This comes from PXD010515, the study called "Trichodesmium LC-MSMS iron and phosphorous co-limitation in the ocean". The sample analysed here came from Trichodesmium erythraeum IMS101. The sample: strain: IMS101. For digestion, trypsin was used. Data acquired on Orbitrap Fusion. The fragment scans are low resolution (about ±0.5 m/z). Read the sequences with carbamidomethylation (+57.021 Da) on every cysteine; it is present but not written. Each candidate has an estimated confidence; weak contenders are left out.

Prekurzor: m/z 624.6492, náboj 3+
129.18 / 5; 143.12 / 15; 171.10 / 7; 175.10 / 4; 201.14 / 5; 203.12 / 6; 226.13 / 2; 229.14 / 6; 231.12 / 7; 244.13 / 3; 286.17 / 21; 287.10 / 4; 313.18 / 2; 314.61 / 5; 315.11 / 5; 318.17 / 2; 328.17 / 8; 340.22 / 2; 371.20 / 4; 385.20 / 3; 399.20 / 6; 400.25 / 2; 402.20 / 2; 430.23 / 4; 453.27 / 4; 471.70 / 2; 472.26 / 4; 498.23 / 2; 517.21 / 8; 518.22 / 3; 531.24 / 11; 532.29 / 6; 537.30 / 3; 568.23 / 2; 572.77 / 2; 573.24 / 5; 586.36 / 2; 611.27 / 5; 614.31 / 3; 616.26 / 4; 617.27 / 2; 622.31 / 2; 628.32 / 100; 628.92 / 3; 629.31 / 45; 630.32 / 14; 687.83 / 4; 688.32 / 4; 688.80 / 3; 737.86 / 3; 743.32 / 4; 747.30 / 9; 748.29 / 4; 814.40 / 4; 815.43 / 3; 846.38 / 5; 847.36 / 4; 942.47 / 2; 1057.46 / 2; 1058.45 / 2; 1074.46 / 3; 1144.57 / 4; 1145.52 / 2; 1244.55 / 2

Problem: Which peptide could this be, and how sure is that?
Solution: GLDLVMVSDKADPPVCR
P(correct): 99%
Next best: -

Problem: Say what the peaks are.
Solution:
175.10 → y(1)
531.24 → y(4)
628.32 → y(5)
743.32 → y(6)
814.40 → y(7)
942.47 → y(8)
471.70 → y(8)^2+
1057.46 → y(9)
1144.57 → y(10)
572.77 → y(10)^2+
622.31 → y(11)^2+
687.83 → y(12)^2+
171.10 → b(2)
286.17 → b(3)
399.20 → b(4)
498.23 → b(5)
1058.45 → b(10)
1244.55 → b(12)
143.12 → a(2)
400.25 → b(4) isotope
1145.52 → y(10) isotope